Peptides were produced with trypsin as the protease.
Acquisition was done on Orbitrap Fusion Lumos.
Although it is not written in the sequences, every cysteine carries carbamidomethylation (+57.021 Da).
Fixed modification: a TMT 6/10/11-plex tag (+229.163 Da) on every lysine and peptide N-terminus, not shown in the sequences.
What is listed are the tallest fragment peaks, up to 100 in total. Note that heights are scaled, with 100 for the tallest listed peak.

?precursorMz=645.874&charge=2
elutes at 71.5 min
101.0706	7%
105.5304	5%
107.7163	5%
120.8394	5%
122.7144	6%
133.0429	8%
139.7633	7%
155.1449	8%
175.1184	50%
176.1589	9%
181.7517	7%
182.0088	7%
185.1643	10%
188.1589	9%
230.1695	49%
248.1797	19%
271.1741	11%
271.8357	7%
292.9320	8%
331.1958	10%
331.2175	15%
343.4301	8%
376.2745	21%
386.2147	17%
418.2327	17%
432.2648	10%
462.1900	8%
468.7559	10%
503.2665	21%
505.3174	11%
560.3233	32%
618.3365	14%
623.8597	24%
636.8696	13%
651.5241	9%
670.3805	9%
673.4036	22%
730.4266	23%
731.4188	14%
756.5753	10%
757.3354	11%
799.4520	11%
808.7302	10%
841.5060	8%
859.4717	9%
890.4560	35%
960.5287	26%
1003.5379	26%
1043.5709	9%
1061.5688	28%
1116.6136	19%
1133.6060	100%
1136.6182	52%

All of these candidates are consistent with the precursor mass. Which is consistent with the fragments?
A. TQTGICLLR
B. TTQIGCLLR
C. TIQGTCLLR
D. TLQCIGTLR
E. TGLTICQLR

It is B, TTQIGCLLR. The b and y ion matches total 9 for A, 13 for B, 7 for C, 5 for D and 5 for E.

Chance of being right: 0.99
Identified fragments:
101.0706  immonium Q
133.0429  immonium C(cam)
175.1184  y1
230.1695  intact tag
271.1741  y2-NH3
331.2175  b1
432.2648  b2
560.3233  b3
618.3365  y5
636.8696  parent-H2O^2
673.4036  b4
730.4266  b5
731.4188  y6
859.4717  y7
890.4560  b6
960.5287  y8
1003.5379  b7
1116.6136  b8